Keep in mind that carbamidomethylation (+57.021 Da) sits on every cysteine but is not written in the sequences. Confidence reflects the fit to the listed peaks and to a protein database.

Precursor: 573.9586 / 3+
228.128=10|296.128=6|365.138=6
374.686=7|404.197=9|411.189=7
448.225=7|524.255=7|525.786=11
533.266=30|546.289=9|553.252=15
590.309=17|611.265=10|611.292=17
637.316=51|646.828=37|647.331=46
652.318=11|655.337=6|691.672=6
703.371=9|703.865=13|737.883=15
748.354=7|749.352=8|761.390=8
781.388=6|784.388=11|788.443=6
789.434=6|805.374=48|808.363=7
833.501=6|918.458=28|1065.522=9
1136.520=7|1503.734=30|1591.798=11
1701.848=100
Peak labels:
mz,ion
448.225,y3 +SWR
611.292,y4 +Y
748.354,y5 +H
805.374,y6 +G
918.458,y7 +L
1065.522,y8 +F
533.266,y8²⁺
646.828,y10²⁺ +NL
703.371,y11²⁺ +I
1591.798,y13 +DA
655.337,b6
411.189,b4-NH3
784.388,b7-H2O
546.289,b10-H2O²⁺
647.331,y10²⁺+i
703.865,y11²⁺+i
Top hit: QDAINLFLGHYSWR - 99%
Mass error: +0.6 ppm; Intensity explained: 45%; Cleavages seen: 9 of 13; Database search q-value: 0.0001; Source protein: Polyphosphoinositide phosphatase (FIG4, P42837); Organism: Saccharomyces cerevisiae; Observed mass: 1718.854 Da; Residues the ladder does not order: D2-A3, N5-L6, S12-R14

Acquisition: Sample source (organism): Saccharomyces cerevisiae. Vacuoles isolated from stationary-phase yeast cells; label-free LC-MS/MS acquired on Orbitrap Eclipse and timsTOF Pro for cross-validation. Sample conditions: strain: BY4741; material: isolated vacuoles; genotype: vps35 deletion; time: stationary phase. Digested with trypsin.